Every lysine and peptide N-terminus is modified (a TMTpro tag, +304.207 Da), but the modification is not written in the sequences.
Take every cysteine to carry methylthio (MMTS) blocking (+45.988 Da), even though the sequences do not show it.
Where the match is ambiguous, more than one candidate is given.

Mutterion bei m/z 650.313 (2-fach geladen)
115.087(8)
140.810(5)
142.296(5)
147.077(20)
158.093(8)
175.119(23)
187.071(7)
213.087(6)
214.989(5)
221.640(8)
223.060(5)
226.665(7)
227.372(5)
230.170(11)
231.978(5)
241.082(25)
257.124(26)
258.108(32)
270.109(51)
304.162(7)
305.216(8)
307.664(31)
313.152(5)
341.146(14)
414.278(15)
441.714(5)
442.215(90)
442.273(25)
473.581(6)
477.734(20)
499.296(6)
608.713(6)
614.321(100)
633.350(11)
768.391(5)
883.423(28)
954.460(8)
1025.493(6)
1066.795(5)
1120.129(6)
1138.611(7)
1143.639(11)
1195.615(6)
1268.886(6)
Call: HGDPGDAAQQ (99%)
Mods: only the fixed ones; Elemental formula: C47[13C]7H83N15[15N]2O20; Monoisotopic mass: 1298.6176 Da; Share of listed intensity explained: 67%; Bond coverage: 8 of 9; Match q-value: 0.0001; Protein's organism: Homo sapiens; Measured neutral mass: 1298.611 Da; Peptide ends: one end was not made by the enzyme; Order not fixed by the main ion series: P4-G5
Peak identities:
614.321 b3
442.215 b6^2+
270.109 int(GDP)
258.108 y2-NH3
883.423 b6
257.124 y2-H2O
442.273 b1
147.077 y1
477.734 b7^2+
414.278 a1
341.146 int(PGDA)
954.460 b7
305.216 tag ion
187.071 int(DA)
499.296 b2
1025.493 b8
213.087 int(DP)
768.391 b5

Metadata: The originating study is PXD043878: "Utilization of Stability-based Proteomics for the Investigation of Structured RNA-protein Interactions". This sample is of Homo sapiens origin. The protein sample was treated with trypsin for digestion. Instrument: Orbitrap Exploris 480; fragmentation: HCD.